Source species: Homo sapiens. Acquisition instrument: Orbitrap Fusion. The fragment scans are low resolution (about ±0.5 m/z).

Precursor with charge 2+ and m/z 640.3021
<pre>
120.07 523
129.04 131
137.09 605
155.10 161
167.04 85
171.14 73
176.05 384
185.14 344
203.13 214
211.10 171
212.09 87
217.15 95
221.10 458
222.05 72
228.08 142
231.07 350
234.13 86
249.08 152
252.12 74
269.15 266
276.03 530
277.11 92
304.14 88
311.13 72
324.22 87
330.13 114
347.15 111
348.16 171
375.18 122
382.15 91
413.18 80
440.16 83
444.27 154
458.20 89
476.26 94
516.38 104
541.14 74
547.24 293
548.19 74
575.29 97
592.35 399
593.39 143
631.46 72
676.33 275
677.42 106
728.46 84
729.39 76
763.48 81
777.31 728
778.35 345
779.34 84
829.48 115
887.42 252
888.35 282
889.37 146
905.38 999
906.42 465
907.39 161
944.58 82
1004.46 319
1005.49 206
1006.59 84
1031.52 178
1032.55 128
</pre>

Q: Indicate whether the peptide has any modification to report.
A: Yes - a heavy SILAC label on R11.

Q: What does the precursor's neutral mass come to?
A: 1278.590 Da. Working: subtract the proton mass 1.00728 from the m/z, then multiply by 2.

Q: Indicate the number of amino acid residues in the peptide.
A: It has 11 residues.

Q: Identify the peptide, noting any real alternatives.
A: SGMVQTEAQYR[Label:13C(6)15N(4)] (firm, 99%)

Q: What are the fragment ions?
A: y1 at 185.14 | y2 at 348.16 | y3 at 476.26 | y4 at 547.24 | y5 at 676.33 | y6 at 777.31 | y7 at 905.38 | y8 at 1004.46 | b3 at 276.03 | b4 at 375.18 | y1-H2O at 167.04 | y2-H2O at 330.13 | y3-H2O at 458.20 | y7-H2O at 887.42 | y7-NH3 at 888.35 | a4 at 347.15 | precursor-H2O++ at 631.46 | y4 M+1 at 548.19 | y5 M+1 at 677.42 | y6 M+1 at 778.35 | y7-NH3 M+1 at 889.37 | y7 M+1 at 906.42 | y8 M+1 at 1005.49

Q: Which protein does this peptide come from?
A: Tyrosine-protein phosphatase non-receptor type 11 (PTPN11, Q06124), residues 502 to 512.

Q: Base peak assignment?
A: m/z 905.38 = y7; the last 7 residues (QTEAQYR), charge 1+.